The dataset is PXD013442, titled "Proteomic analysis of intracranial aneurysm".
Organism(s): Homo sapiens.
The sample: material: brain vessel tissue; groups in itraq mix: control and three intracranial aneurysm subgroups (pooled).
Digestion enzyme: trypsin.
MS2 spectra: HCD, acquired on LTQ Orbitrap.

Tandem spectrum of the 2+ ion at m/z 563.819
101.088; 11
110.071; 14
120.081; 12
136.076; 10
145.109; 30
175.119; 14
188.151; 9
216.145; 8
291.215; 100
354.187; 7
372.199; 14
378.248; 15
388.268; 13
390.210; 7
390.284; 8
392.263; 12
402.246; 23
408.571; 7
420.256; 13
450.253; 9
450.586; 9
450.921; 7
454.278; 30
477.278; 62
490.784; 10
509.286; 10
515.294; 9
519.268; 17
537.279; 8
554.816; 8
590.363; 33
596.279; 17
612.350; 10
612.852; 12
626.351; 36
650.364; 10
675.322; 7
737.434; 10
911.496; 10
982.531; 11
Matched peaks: {"291.215": "y1", "477.278": "y3", "590.363": "y4", "145.109": "intact tag", "402.246": "y2-18", "519.268": "b4-18", "372.199": "b3-18", "420.256": "y2", "120.081": "imm. F", "509.286": "a4", "737.434": "y5", "650.364": "b5", "911.496": "y7", "188.151": "a1", "537.279": "b4", "216.145": "b1", "554.816": "precursor-18^2", "390.210": "b3"}
Top candidate: [+144.1021]-ASSFLGEK[+144.1021] 99%
Chemical formula: C45[13C]6H83N11[15N]2O15
Calculated monoisotopic mass: 1125.6274 Da
Backbone bonds with an ion: 6 of 7
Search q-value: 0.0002
Protein: Complement C4-B (C4B, P0C0L5)